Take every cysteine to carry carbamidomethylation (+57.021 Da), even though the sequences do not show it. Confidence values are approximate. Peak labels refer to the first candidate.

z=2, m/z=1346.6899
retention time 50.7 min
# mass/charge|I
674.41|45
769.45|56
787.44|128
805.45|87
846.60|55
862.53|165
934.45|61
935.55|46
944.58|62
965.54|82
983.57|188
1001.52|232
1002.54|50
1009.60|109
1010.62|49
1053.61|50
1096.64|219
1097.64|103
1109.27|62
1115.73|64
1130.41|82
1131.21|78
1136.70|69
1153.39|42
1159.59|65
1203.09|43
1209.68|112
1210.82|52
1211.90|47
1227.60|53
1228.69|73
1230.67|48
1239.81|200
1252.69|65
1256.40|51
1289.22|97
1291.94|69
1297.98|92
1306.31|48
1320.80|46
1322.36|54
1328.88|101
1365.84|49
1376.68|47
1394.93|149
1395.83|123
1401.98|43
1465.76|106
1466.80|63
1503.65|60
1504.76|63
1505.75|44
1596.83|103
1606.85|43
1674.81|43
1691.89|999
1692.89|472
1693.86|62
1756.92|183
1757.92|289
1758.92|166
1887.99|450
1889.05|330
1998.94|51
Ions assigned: {"y8": 862.53, "y9 +F": 1009.60, "y10 +S": 1096.64, "y14": 1465.76, "y16 +PE": 1691.89, "y16^2": 846.60, "y18 +PV": 1887.99, "y18^2": 944.58, "y21^2 +TVE": 1109.27, "y24^2 +GGF": 1239.81, "b10": 1001.52, "b12 +PE": 1227.60, "b16": 1596.83, "y6-NH3": 674.41, "y12-NH3": 1320.80, "y16-NH3": 1674.81, "y19-H2O": 1998.94, "y24-H2O^2": 1230.67, "b10-H2O": 983.57, "b8-H2O or y7-H2O": 787.44, "b8 or y7": 805.45, "y11 or b12-H2O": 1209.68, "b10 iso1": 1002.54, "y9 iso1": 1010.62, "y10 iso1": 1097.64, "y16 iso1": 1692.89, "y18 iso1": 1889.05}
Likeliest peptide: LTGGFTVEPVPEGAQLSFGNFAQLGR
Posterior probability: 90%
Formula: C122H186N32O37
Calculated monoisotopic mass: 2691.3657 Da
Bond coverage: 8 of 25
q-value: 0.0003
Source protein: Basement membrane-specific heparan sulfate proteoglycan core protein (HSPG2, F7DMY7)
Species: Equus caballus
Order not shown by the fragments: L1-T2, G3-F5, T6-E8, P9-V10, P11-E12, G13-L16, G19-R26

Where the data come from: The material is from Equus caballus. Cleavage enzyme: trypsin. MS/MS acquired on Orbitrap Fusion. Fragments were measured at unit resolution, so match them within 0.5 m/z.